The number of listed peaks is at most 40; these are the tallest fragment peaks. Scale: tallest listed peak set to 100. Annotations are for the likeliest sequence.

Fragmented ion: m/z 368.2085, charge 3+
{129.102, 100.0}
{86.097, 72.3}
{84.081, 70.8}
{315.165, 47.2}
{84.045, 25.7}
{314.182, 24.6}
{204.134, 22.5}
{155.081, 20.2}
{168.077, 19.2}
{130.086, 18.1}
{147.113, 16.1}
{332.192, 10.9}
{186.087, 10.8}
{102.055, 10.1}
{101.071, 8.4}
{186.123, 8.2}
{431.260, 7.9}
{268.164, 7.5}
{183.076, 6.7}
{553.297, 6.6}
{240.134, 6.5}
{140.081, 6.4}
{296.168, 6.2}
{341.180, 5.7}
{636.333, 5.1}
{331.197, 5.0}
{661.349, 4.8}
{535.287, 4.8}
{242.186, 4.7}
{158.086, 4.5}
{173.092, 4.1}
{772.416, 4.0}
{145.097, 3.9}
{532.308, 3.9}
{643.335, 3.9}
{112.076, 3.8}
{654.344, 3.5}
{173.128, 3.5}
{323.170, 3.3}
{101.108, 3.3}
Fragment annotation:
84.045 → Imm-E-H2O
84.081 → Imm-K-NH3
86.097 → Imm-L/I
101.071 → Imm-Q
101.108 → Imm-K
102.055 → a1
129.102 → y1-H2O
130.086 → y1-NH3
147.113 → y1
158.086 → y3-NH3++
173.092 → a2
183.076 → b2-H2O
186.087 → QG internal
186.123 → y2-H2O
204.134 → y2
242.186 → IK internal
314.182 → y3-H2O
315.165 → y3-NH3
332.192 → y3
431.260 → y4
532.308 → y5
553.297 → b5-H2O
643.335 → y6-H2O
654.344 → b6-H2O
661.349 → y6
772.416 → y7-NH3
Candidates:
* EAIKETVQGK [99%]
PTMs: none | Elemental formula: C47H83N13O17 | Theoretical neutral mass: 1101.6030 Da | Explained intensity: 83% | Cleavages seen: 6 of 9 | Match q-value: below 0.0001 | Precursor neutral mass: 1101.604 Da

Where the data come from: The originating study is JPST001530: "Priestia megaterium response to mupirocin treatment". Organism of origin: Priestia megaterium NBRC 15308 = ATCC 14581. The study examines the expression of two isoleucyl-tRNA synthetase genes (ileS1, constitutive; ileS2, stress-induced and conferring mupirocin resistance) in Priestia megaterium. Cells were grown under control conditions and with mupirocin, and their proteomes were analysed. Sample details: strain: NBRC 15308 (ATCC 14581). Proteins were subjected to digestion with trypsin. Source instrument: Q Exactive.